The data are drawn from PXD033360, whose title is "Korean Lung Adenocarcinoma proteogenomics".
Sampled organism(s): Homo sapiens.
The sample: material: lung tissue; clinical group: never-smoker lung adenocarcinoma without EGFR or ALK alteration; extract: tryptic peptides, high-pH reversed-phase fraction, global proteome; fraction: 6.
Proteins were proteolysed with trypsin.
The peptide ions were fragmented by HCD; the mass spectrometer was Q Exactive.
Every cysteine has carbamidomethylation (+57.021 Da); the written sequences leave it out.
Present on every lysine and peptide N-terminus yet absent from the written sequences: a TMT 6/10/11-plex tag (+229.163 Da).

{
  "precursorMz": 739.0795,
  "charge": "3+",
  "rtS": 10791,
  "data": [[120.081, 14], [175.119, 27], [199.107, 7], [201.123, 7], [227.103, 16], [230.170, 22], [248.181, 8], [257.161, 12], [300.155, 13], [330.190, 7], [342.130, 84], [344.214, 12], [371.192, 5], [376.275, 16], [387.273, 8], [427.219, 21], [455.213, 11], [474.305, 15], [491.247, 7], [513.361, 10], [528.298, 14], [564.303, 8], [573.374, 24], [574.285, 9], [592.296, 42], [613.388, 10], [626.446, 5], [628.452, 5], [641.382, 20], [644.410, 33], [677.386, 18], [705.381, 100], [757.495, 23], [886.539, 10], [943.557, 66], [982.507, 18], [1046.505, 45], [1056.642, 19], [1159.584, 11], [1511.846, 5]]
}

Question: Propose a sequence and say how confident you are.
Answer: NM(ox)TIPEDILGEIAVSIVR (firm, 99%)

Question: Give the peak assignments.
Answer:
* 175.12 = y1
* 199.11 = int(PE-CO)
* 201.12 = int(SI)
* 227.10 = int(PE)
* 230.17 = tag ion
* 257.16 = y2-NH3
* 300.16 = int(LGE)
* 342.13 = int(PED)
* 344.21 = b1
* 371.19 = int(GEIA)
* 387.27 = y3
* 455.21 = int(IPED)
* 474.31 = y4
* 491.25 = b2
* 528.30 = b3-CH4SO
* 564.30 = a3
* 573.37 = y5
* 574.29 = b3-H2O
* 592.30 = b3
* 641.38 = b4-CH4SO
* 644.41 = y6
* 677.39 = a4
* 705.38 = b4
* 757.50 = y7
* 886.54 = y8
* 943.56 = y9
* 982.51 = b7-CH4SO
* 1046.51 = b7
* 1056.64 = y10
* 1159.58 = b8

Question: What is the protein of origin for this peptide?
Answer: Dual specificity mitogen-activated protein kinase kinase 3 (MAP2K3, P46734), residues 158 to 175.

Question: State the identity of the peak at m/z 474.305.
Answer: What appears at m/z 474.305 is y4, namely the last 4 residues (SIVR), charge 1+.